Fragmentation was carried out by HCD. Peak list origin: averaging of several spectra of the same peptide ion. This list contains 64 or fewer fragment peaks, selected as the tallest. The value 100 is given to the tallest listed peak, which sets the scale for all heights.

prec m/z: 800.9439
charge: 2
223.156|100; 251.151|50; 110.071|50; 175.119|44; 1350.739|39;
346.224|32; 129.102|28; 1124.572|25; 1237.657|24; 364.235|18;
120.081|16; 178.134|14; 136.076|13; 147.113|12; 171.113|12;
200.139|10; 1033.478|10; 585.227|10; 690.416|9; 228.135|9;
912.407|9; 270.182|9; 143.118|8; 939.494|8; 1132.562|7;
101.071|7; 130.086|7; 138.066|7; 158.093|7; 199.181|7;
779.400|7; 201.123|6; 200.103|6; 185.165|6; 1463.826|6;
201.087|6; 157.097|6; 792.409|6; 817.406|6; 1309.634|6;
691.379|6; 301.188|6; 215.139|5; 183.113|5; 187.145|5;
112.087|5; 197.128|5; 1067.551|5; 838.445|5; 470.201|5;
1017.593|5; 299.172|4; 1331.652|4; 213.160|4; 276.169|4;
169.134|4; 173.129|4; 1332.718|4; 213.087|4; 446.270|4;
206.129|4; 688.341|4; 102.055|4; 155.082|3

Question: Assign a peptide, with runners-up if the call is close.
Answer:
#1 HIILGQTFGTSALSR (firm)

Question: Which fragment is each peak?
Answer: y1 at 175.119, y4 at 446.270, y7 at 691.379, y8 at 838.445, y9 at 939.494, y10 at 1067.551, y11 at 1124.572, y12 at 1237.657, y13 at 1350.739, y14 at 1463.826, b2 at 251.151, b3 at 364.235, y1-NH3 at 158.093, b3-H2O at 346.224, a2 at 223.156, internal-LG-CO at 143.118, internal-LG at 171.113, internal-LS-CO at 173.129, internal-LS-H2O at 183.113, internal-LS at 201.123, internal-LGQ at 299.172, imm(Q) at 101.071, imm(H) at 110.071, imm(R-NH3) at 112.087, imm(F) at 120.081